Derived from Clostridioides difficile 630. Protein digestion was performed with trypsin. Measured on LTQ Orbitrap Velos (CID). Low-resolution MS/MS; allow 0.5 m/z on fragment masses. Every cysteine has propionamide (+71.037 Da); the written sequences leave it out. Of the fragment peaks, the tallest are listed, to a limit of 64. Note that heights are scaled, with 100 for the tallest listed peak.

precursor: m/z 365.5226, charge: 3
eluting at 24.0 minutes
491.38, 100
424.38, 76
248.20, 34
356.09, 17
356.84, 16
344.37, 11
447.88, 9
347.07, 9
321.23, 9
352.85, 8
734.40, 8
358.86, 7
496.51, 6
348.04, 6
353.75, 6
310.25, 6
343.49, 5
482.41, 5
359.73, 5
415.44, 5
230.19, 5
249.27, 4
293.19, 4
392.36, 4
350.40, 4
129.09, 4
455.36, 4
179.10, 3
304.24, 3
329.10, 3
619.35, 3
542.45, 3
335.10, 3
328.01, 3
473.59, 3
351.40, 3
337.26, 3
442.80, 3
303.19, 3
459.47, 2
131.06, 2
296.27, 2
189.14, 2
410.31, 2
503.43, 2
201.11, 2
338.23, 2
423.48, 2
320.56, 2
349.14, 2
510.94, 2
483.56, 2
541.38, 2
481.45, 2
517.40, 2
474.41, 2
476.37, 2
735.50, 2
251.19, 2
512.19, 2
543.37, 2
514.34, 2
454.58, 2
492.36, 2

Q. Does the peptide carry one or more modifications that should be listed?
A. Yes, oxidation on M4.

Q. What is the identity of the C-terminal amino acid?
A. Residue: lysine (K).

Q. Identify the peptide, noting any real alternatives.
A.
1) ISRM[+15.9949]DLDTK (98%)

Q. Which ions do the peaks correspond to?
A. 248.20: y2 | 476.37: y4 | 447.88: y7++ | 491.38: y8++ | 201.11: b2 | 619.35: b5 | 424.38: b7++

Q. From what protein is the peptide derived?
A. Inositol-5'-monophosphate dehydrogenase (IMP dehydrogenase) (IMPDH) (IMPD) (guaB, Q185K9), residues 154 to 162.

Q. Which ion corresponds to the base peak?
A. For m/z 491.38, the assignment is y8++: the last 8 residues (SRMDLDTK), charge 2+.